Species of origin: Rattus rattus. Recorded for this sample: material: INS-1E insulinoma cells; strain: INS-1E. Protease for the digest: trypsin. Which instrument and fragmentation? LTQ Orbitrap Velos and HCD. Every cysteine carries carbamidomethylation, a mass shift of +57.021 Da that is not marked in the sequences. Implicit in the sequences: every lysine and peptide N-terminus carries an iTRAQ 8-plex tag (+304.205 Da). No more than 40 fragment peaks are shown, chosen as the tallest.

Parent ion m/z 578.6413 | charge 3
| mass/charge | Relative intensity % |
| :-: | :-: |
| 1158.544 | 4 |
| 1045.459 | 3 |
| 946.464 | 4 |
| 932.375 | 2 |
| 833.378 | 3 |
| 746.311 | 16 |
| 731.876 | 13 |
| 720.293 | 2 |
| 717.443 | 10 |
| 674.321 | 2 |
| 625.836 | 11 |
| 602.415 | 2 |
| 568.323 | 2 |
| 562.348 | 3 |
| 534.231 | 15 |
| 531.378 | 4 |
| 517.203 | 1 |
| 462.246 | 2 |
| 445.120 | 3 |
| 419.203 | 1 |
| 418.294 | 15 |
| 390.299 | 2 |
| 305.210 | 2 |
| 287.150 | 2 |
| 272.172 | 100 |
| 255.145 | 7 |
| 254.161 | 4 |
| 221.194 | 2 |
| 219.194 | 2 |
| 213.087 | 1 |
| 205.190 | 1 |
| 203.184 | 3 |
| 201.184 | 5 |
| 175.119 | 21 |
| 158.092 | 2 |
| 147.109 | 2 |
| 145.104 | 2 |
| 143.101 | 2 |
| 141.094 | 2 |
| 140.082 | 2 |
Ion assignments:
175.12  y1 +R
272.17  y2 +P
418.29  b1 +L
531.38  b2 +I
602.42  b3 +A
717.44  b4 +D
568.32  b7 2+ +FRD
625.84  b8 2+ +D
731.88  b10 2+ +PD
158.09  y1-NH3
254.16  y2-H2O
255.15  y2-NH3
390.30  a1
213.09  internal DP
419.20  internal DFR
534.23  internal DFRD
305.21  intact tag
Leading candidate: LIADFRDDPDPR
Confidence: 99%
Other candidates: none
Modifications: only the fixed ones; Calculated mass: 1732.9051 Da; Explained intensity: 76%; Backbone bonds with an ion: 8 of 11; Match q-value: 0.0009; Protein match: Aspartate aminotransferase, cytoplasmic (Got1, P13221); Location: 21-32